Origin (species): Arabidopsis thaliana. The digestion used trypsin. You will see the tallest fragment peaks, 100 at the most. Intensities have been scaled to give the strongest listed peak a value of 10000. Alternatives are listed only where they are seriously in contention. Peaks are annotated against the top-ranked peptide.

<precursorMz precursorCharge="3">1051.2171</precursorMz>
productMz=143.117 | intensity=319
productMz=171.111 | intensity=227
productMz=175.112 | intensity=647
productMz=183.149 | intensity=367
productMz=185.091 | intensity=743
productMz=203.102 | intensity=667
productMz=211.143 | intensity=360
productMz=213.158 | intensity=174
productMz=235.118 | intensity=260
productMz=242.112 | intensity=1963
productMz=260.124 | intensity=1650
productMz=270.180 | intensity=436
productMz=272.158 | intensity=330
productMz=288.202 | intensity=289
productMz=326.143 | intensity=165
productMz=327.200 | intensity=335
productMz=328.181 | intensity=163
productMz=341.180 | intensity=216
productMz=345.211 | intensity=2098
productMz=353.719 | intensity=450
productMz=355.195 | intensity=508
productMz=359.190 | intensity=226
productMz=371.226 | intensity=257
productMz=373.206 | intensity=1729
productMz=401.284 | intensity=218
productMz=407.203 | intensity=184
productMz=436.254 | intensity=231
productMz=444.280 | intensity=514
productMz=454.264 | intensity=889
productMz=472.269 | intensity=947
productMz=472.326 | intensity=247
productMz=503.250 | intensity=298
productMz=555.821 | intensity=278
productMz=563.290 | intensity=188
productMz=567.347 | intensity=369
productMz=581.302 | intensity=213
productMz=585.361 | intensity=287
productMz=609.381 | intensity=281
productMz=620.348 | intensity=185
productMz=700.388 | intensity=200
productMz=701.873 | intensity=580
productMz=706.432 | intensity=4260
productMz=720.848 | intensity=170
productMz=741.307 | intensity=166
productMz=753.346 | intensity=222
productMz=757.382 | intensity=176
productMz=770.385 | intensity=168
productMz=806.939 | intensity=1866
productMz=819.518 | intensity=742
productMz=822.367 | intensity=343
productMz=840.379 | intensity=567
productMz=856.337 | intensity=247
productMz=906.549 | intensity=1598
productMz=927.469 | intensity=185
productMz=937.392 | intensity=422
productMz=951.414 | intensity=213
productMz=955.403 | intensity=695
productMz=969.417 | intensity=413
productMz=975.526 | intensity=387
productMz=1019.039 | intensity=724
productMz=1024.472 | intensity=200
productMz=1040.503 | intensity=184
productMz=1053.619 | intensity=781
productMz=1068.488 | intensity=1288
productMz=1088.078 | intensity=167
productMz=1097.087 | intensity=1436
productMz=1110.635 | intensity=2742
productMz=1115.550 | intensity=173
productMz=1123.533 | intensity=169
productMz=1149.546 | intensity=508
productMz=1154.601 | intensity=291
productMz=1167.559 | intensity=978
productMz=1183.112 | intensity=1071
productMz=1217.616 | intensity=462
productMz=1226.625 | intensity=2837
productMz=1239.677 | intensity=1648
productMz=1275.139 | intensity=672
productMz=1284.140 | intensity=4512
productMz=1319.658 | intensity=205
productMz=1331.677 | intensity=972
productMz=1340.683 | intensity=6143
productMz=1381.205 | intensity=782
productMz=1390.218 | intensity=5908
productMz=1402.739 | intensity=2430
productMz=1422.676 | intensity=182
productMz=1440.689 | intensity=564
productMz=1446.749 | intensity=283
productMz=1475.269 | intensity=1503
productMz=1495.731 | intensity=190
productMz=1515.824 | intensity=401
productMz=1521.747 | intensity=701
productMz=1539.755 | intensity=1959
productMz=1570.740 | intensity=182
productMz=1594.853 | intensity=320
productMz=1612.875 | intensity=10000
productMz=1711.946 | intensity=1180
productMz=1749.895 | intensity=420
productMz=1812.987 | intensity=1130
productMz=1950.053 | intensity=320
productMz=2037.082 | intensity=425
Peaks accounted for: 143.117 GI-CO internal, 171.111 GI internal, 183.149 PI-CO internal, 185.091 b2-H2O, 203.102 b2, 211.143 PI internal, 213.158 IV internal, 235.118 PH internal, 242.112 b3-H2O, 260.124 b3, 270.180 GIV internal, 272.158 TGI internal, 288.202 y2, 326.143 SHT internal, 345.211 a4, 353.719 y6++, 355.195 b4-H2O, 371.226 TGIV internal, 373.206 b4, 401.284 y3, 444.280 a5, 454.264 b5-H2O, 472.269 b5, 472.326 y4, 503.250 PIYE internal, 555.821 y10++, 567.347 b6-H2O, 585.361 b6, 609.381 y5, 620.348 y11++, 700.388 b7, 701.873 y12++, 706.432 y6, 720.848 b15++, 770.385 b16++, 806.939 y14++, 819.518 y7, 906.549 y8, 975.526 y17++, 1019.039 y18++, 1053.619 y9, 1088.078 y20-H2O++, 1097.087 y20++, 1110.635 y10, 1115.550 b12, 1154.601 y21++, 1183.112 y22++, 1217.616 y23-H2O++, 1226.625 y23++, 1239.677 y11, 1275.139 y24-H2O++, 1284.140 y24++, 1381.205 y26-H2O++, 1390.218 y26++, 1402.739 y12, 1422.676 b15-H2O, 1440.689 b15, 1446.749 y27++, 1475.269 y28++, 1515.824 y13, 1521.747 b16-H2O, 1539.755 b16, 1594.853 y14-H2O, 1612.875 y14, 1711.946 y15, 1749.895 b18, 1812.987 y16, 1950.053 y17, 2037.082 y18
Interpretation: TTGIVLDSGDGVSHTVPIYEGFSLPHAILR
Match confidence: 98%
Elemental formula: C142H223N37O44
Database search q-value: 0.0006
Neutral mass: 3150.629 Da